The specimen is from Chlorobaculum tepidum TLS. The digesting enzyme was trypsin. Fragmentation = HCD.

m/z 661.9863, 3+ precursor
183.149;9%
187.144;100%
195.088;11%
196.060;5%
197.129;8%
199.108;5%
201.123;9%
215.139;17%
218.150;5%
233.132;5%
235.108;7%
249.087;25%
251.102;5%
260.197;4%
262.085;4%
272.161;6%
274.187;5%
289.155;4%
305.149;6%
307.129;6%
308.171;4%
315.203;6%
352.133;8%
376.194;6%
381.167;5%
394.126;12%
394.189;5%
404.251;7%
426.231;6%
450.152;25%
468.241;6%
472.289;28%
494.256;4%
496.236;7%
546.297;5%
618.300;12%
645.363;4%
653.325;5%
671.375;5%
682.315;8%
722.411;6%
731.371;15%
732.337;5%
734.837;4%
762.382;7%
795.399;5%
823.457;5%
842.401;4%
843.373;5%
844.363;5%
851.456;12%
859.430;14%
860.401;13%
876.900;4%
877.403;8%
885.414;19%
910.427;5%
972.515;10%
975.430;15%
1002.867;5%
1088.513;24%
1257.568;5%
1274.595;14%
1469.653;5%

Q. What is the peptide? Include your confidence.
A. TIGMIGHWIDQNNQNSR [99%]

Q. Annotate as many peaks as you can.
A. a2 at 187.144 | int GH at 195.088 | b2-H2O at 197.129 | b2 at 215.139 | b3 at 272.161 | int IGH at 308.171 | y3 at 376.194 | int GHW at 381.167 | int IGHW at 494.256 | y5 at 618.300 | y6 at 732.337 | y12²⁺ at 734.837 | y7-H2O at 842.401 | y7-NH3 at 843.373 | y7 at 860.401 | y15-NH3²⁺ at 876.900 | y15-NH3²⁺ iso1 at 877.403 | y15²⁺ at 885.414 | y8 at 975.430 | y9 at 1088.513 | y10-NH3 at 1257.568 | y10 at 1274.595

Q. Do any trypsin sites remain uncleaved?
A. No.

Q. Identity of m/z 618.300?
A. Ion y5 is the peak at m/z 618.300: the last 5 residues (NQNSR), charge 1+.